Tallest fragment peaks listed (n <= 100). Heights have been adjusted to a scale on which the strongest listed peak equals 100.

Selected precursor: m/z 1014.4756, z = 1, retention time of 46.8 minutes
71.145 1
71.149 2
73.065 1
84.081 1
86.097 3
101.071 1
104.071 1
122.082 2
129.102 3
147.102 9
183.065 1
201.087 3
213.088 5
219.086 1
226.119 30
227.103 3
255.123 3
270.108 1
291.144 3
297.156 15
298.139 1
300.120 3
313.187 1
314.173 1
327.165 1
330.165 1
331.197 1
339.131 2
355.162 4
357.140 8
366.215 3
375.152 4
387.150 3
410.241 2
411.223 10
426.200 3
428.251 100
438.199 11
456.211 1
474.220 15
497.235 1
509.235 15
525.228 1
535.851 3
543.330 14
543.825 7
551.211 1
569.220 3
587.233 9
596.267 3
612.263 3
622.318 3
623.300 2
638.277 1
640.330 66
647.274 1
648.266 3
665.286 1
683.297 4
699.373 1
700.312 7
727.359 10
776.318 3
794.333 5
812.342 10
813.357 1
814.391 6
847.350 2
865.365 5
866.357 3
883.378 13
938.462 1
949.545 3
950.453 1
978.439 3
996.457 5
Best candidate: AESSPDPQAL
Estimated confidence: 0.99
Modified residues: none
Theoretical neutral mass: 1013.4666 Da
Precursor error: +1.7 ppm
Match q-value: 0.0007
Source protein: Bromodomain adjacent to zinc finger domain protein 2A (BAZ2A, Q9UIF9)
Protein's organism: Homo sapiens
Order not fixed by the main ion series: A1-E2, P5-D6
Interpreted peaks: 428.251: y4, 640.330: y6, 226.119: PQ internal, 297.156: PQA internal, 509.235: PDPQA internal, 883.378: b9, 438.199: PDPQ internal, 812.342: b8, 727.359: y7, 587.233: b6, 814.391: y8, 213.088: PD internal, 794.333: b8-18, 996.457: precursor-18, 865.365: b9-18, 375.152: b4, 387.150: SSPD internal, 86.097: imm(L/I), 622.318: y6-18, 201.087: b2, 569.220: b6-18, 866.357: b9-17, 300.120: SPD internal, 623.300: y6-17, 410.241: y4-18, 331.197: y3, 313.187: y3-18, 101.071: imm(Q)

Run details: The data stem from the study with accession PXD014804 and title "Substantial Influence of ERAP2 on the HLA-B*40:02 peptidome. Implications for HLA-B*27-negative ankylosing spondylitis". Origin (species): Homo sapiens. Experimental condition: strain: HMy2.C1R transfected with HLA-B*40:02; material: B lymphoblastoid cells; extract: HLA class I-bound peptides (W6/32 immunoaffinity, acid elution). Sample preparation did not include digestion with a protease. The spectra come from Q Exactive, and fragmentation was by HCD.